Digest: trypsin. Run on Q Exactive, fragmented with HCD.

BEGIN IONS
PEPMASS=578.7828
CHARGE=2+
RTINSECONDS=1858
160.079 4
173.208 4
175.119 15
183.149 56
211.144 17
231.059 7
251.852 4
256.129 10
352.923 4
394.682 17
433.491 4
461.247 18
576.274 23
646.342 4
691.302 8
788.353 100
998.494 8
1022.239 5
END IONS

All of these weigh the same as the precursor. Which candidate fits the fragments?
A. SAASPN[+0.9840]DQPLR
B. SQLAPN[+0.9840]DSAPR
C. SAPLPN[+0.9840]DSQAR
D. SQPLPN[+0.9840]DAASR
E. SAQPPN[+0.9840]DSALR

The answer is SAPLPN[+0.9840]DSQAR, option C. Matching the b and y ions to the spectrum gives 2 for A, 1 for B, 8 for C, 1 for D and 2 for E.

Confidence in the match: confident, 99%
Labelled peaks:
175.119 y1
183.149 internal PL-CO
211.144 internal PL
256.129 b3
394.682 y7^2+
461.247 y4
576.274 y5
691.302 y6
788.353 y7
998.494 y9